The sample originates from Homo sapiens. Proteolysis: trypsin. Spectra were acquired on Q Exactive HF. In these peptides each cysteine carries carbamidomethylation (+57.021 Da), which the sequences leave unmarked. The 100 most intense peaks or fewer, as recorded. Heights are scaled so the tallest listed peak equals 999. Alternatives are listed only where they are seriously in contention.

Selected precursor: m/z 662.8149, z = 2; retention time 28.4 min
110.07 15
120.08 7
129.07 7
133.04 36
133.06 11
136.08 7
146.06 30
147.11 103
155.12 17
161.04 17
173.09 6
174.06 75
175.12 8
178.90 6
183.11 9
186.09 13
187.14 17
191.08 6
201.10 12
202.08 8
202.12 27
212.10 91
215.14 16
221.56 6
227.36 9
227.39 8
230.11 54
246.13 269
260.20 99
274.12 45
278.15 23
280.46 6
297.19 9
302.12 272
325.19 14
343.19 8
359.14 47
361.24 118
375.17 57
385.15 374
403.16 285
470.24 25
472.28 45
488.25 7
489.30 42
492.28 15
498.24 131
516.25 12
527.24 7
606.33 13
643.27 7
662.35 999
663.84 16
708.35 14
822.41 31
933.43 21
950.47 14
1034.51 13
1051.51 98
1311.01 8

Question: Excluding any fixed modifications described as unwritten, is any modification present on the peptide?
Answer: No, none.

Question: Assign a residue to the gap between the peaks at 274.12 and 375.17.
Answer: They sit 101.05 apart, and that matches threonine (T) (residue mass 101.05).

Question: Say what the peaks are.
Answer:
147.11 → y1
278.15 → y2
492.28 → y4
822.41 → y7
950.47 → y8
1051.51 → y9
274.12 → b2
375.17 → b3
933.43 → y8-NH3
133.04 → a1
246.13 → a2

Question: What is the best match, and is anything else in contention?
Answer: {"CITQNSETIMK": "99%"}

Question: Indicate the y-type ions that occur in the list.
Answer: y1, y2, y4, y7, y8 and y9.

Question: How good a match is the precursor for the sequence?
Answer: The calculated m/z equals 662.8154; accordingly, the error equals -0.8 ppm.

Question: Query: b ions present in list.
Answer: b2 and b3.

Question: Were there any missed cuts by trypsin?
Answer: Missed cleavages: none.